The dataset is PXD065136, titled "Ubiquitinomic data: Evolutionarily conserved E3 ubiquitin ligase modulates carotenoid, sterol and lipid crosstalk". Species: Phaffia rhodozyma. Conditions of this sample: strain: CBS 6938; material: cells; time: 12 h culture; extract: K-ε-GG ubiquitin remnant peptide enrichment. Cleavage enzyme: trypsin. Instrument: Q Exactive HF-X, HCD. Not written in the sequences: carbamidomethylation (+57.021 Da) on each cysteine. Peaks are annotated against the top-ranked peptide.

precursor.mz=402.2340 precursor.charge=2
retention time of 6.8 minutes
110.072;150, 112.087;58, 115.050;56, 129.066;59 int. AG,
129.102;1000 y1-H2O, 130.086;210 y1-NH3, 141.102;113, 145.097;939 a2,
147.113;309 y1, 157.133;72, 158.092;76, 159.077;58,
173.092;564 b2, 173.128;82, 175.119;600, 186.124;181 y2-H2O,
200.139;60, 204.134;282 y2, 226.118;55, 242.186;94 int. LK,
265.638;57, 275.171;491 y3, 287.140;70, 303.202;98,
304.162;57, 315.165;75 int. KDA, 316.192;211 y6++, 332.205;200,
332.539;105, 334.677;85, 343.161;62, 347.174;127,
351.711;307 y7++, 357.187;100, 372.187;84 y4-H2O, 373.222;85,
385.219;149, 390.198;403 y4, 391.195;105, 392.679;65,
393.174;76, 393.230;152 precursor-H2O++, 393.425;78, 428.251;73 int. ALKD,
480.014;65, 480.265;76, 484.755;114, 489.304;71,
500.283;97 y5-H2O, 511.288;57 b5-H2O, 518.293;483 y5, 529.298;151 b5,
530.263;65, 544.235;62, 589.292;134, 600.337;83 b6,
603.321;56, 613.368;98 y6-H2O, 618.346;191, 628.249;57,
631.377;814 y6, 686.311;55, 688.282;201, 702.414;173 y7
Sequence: TALKDAGK
How sure: confident, 99%
Modifications: none | Molecular formula: C34H62N10O12 | Theoretical neutral mass: 802.4549 Da | Error: -1.8 ppm | Cleavages seen: 7 of 7 | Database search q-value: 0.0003 | Source protein: Translationally-controlled tumor protein homolog (A0A0F7SIL0) | Species: Phaffia rhodozyma | Observed mass: 802.453 Da